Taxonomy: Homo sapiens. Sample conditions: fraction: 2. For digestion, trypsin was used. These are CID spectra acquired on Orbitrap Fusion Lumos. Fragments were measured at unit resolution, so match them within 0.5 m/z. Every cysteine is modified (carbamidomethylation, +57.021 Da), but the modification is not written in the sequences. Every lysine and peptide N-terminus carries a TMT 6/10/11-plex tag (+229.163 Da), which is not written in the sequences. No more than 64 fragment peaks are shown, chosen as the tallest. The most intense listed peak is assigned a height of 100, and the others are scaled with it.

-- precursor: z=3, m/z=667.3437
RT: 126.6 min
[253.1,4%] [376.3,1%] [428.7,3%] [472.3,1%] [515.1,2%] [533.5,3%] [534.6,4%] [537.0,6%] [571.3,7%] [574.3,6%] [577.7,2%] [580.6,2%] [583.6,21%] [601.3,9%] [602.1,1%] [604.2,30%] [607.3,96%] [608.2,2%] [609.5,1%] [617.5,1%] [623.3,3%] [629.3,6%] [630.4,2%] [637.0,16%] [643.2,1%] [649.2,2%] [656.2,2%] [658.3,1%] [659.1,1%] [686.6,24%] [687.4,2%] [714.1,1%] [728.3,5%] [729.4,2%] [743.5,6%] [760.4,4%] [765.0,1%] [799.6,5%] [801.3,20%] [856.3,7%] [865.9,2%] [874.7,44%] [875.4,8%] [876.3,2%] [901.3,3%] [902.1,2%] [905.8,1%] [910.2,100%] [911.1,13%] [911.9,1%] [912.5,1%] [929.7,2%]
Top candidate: RLEDLSESIVNDFAY (99%)
Modifications: only the fixed ones | Chemical formula: C86[13C]4H139N20[15N]O30 | Theoretical neutral mass: 1999.0101 Da | Mass error: -0.4 ppm | Matched intensity: 49% | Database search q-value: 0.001 | From protein: Transmembrane emp24 domain-containing protein 10 (TMED10, P49755) | Location: 153-167 | Protein's organism: Homo sapiens | Neutral mass: 1999.009 Da | Cleavage: one end was not made by the enzyme | Order not fixed by the main ion series: R1-L5, S6-E7, S8-I9, N11-D12
What each peak is: 253.1 -> y2+ | 428.7 -> b5++ | 537.0 -> b7++ | 571.3 -> b8-H2O++ | 629.3 -> y5+ | 630.4 -> y5+ isotope | 637.0 -> b9++ | 686.6 -> b10++ | 728.3 -> y6+ | 729.4 -> y6+ isotope | 801.3 -> b12++ | 874.7 -> b13++ | 910.2 -> b14++